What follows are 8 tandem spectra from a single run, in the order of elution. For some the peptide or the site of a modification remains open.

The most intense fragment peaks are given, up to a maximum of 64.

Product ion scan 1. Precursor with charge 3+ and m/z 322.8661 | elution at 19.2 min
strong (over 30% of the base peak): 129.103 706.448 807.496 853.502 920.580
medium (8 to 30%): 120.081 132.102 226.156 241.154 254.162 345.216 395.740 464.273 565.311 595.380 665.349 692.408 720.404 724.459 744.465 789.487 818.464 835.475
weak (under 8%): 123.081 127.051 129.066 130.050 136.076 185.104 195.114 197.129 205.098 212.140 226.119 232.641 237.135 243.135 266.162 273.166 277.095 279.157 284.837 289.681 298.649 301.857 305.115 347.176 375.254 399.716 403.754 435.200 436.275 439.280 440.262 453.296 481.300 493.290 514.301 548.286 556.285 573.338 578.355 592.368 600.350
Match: PRARPKEL (0.90)
Peak identities:
132.102: y1 +L
254.162: b2 +PR
481.300: b4 +AR
241.154: b4++
578.355: b5 +P
289.681: b5++
706.448: b6 +K
243.135: y2-H2O
237.135: b2-NH3
464.273: b4-NH3
232.641: b4-NH3++
345.216: b6-NH3++
818.464: b7-NH3
453.296: ARPK internal

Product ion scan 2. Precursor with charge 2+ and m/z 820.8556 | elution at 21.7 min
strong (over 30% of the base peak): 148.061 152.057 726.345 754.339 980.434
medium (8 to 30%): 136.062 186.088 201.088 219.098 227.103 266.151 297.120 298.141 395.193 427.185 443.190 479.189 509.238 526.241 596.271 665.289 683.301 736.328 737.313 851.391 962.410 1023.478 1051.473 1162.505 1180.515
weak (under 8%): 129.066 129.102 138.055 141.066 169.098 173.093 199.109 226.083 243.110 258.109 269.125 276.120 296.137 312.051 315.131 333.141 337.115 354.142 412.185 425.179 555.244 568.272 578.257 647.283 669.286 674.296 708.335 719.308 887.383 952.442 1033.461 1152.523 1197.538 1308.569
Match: PPAENSSAPEAEQGGAE (0.99)
Peak identities:
148.061: y1 +E
219.098: y2 +A
276.120: y3 +G
333.141: y4 +G
887.383: y9
266.151: b3 +PPA
395.193: b4 +E
509.238: b5 +N
596.271: b6 +S
683.301: b7 +S
754.339: b8 +A
851.391: b9 +P
980.434: b10 +E
1051.473: b11 +A
1180.515: b12 +E
1308.569: b13 +Q
201.088: y2-H2O
258.109: y3-H2O
315.131: y4-H2O
443.190: y5-H2O
578.257: b6-H2O
665.289: b7-H2O
736.328: b8-H2O
737.313: b8-NH3
1033.461: b11-H2O
1162.505: b12-H2O
568.272: a6
726.345: a8
952.442: a10
1023.478: a11
1152.523: a12
129.066: GA internal
169.098: PA internal
186.088: QG internal
199.109: PE-CO internal
227.103: PE internal
243.110: QGG internal
298.141: PAE internal
412.185: PAEN internal
427.185: PEAE internal
555.244: PEAEQ internal

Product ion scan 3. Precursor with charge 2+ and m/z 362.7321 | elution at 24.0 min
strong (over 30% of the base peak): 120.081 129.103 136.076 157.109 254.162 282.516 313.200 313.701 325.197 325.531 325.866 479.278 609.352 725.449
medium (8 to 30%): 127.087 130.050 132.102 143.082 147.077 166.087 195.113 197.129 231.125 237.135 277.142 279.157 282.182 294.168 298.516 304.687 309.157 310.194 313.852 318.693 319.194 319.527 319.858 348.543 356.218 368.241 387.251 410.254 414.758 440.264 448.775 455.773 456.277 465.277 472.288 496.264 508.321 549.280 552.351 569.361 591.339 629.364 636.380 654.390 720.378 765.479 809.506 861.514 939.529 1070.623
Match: unknown

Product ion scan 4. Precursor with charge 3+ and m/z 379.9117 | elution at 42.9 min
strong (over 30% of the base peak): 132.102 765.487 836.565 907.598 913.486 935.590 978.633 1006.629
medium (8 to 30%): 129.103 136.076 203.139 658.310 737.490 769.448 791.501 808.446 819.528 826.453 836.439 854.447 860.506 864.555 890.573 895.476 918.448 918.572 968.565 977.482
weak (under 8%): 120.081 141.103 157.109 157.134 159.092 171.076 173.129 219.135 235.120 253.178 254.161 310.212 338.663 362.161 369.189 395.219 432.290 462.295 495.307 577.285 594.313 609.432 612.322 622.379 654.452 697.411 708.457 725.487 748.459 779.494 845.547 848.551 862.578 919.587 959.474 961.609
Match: RPRKVQVAAL (0.90)
Peak identities:
132.102: y1 +L
203.139: y2 +A
254.161: b2 +RP
765.487: b6
864.555: b7 +V
935.590: b8 +A
1006.629: b9 +A
310.212: b5-H2O++
748.459: b6-NH3
918.572: b8-NH3
495.307: b9-NH3++
737.490: a6
836.565: a7
907.598: a8
978.633: a9
708.457: PRKVQV internal

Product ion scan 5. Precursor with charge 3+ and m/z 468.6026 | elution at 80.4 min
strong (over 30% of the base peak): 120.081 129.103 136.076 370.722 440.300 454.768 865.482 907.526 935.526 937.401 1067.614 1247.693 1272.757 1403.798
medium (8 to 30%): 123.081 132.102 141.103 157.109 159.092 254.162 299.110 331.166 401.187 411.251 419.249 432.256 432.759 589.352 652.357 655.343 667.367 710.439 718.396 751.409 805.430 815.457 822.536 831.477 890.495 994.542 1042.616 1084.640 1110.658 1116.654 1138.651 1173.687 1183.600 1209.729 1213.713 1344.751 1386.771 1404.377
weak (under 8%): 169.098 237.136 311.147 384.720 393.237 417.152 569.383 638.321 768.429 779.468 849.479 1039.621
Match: RPRYLEIRAVM (0.99)
Peak identities:
589.352: y5
718.396: y6 +E
831.477: y7 +L
994.542: y8 +Y
1247.693: y10 +PR
254.162: b2 +RP
815.457: b6
1084.640: b8 +IR
237.136: b2-NH3
393.237: b3-NH3
1067.614: b8-NH3
1138.651: b9-NH3
1403.798: prec
440.300: IRAV internal
136.076: imm Y

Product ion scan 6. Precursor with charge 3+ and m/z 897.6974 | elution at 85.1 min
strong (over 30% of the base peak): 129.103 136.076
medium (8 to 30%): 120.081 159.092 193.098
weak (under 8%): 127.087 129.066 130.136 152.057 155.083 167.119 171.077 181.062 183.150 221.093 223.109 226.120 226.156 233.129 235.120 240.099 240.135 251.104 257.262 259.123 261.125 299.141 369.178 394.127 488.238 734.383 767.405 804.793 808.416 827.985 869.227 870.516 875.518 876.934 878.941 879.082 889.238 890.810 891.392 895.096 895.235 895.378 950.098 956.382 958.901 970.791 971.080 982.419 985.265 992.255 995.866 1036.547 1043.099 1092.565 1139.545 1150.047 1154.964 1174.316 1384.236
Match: not identified

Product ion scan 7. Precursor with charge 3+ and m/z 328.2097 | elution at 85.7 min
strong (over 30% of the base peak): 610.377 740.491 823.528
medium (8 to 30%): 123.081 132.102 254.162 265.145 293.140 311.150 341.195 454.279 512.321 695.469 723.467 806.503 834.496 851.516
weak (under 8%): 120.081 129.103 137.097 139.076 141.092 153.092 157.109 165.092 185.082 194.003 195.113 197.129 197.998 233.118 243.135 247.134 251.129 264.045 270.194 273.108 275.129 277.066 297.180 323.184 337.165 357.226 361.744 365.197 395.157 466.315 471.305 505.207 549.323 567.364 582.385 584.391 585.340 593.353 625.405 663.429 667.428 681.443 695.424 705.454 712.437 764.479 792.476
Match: RPSLRLQL (0.95)
Peak identities:
132.102: y1 +L
254.162: b2 +RP
341.195: b3 +S
454.279: b4 +L
610.377: b5 +R
723.467: b6 +L
851.516: b7 +Q
243.135: y2-NH3
512.321: y4-NH3
625.405: y5-NH3
712.437: y6-NH3
323.184: b3-H2O
593.353: b5-NH3
297.180: b5-NH3++
705.454: b6-H2O
834.496: b7-NH3
582.385: a5
695.469: a6
823.528: a7
270.194: LR internal
357.226: SLR internal
567.364: PSLRL internal
695.424: PSLRLQ internal

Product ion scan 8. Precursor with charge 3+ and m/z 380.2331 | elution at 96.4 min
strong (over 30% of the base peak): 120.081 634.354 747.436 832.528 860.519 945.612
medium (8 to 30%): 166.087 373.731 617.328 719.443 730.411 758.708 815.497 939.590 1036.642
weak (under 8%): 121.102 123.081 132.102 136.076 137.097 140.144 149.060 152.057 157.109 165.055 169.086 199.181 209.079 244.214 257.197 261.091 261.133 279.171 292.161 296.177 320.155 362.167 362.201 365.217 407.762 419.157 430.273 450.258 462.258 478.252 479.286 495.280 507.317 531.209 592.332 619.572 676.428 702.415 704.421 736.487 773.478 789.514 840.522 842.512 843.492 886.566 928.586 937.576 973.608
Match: SRPHLIRLF (0.60); alternatively VPVPKEPIIF (0.10); alternatively something else (0.30)
Peak identities (top candidate):
166.087: y1 +F
279.171: y2 +L
478.252: b4
704.421: b6 +LI
860.519: b7 +R
973.608: b8 +L
842.512: b7-H2O
843.492: b7-NH3
450.258: a4
676.428: a6
832.528: a7
945.612: a8
120.081: imm F

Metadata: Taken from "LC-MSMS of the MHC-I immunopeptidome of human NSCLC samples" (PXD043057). Organism of origin: Homo sapiens. Recorded for this sample: material: lung tumor tissue; clinical group: non-small cell lung carcinoma; extract: MHC class I immunoprecipitation (W6/32), eluted peptides. No protease step here; the peptides were measured undigested. For these measurements the instrument was orbitrap.